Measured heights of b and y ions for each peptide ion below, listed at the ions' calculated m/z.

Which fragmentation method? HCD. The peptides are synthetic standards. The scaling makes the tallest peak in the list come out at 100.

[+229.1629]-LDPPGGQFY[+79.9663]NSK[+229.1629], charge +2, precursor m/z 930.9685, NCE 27
pk 343.254 4 (b_1)
pk 376.276 2 (y_1)
pk 458.281 100 (b_2)
pk 463.308 1 (y_2)
pk 555.334 1 (b_3)
pk 702.332 11 (y_10 2+)
pk 759.845 1 (y_11 2+)
pk 1209.550 6 (y_8)
pk 1403.656 32 (y_10)

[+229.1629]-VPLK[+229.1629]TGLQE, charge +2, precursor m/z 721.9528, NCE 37
pk 148.060 1 (y_1)
pk 276.119 3 (y_2)
pk 329.239 98 (b_1)
pk 426.291 3 (b_2)
pk 448.820 8 (b_4 2+)
pk 499.344 11 (b_5 2+)
pk 527.855 19 (b_6 2+)
pk 539.375 7 (b_3)
pk 547.272 1 (y_5)
pk 557.837 7 (y_8 2+)
pk 584.397 15 (b_7 2+)
pk 648.426 12 (b_8 2+)
pk 896.633 2 (b_4)
pk 904.530 15 (y_6)
pk 1017.614 5 (y_7)
pk 1054.703 2 (b_6)
pk 1114.667 100 (y_8)

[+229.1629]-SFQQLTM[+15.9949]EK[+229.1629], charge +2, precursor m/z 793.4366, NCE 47
pk 317.202 100 (b_1)
pk 376.276 45 (y_1)
pk 464.271 59 (b_2)
pk 505.318 18 (y_2)
pk 592.329 89 (b_3)
pk 720.388 66 (b_4)
pk 833.472 14 (b_5)
pk 934.520 5 (b_6)

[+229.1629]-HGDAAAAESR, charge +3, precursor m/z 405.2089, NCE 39
pk 175.119 20 (y_1)
pk 184.118 38 (b_1 2+)
pk 212.629 10 (b_2 2+)
pk 262.151 35 (y_2)
pk 270.142 100 (b_3 2+)
pk 305.661 23 (b_4 2+)
pk 341.180 2 (b_5 2+)
pk 367.229 10 (b_1)
pk 391.194 11 (y_3)
pk 424.251 8 (b_2)
pk 462.231 22 (y_4)
pk 533.268 23 (y_5)
pk 539.278 59 (b_3)
pk 604.305 9 (y_6)
pk 610.315 17 (b_4)
pk 675.342 2 (y_7)
pk 681.352 5 (b_5)

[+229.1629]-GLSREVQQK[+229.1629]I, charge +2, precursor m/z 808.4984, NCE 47
pk 287.192 100 (b_1)
pk 400.276 91 (b_2)
pk 487.308 52 (b_3)
pk 489.360 32 (y_2)
pk 643.409 32 (b_4)
pk 745.477 43 (y_4)
pk 772.451 30 (b_5)
pk 871.520 41 (b_6)
pk 999.578 43 (b_7)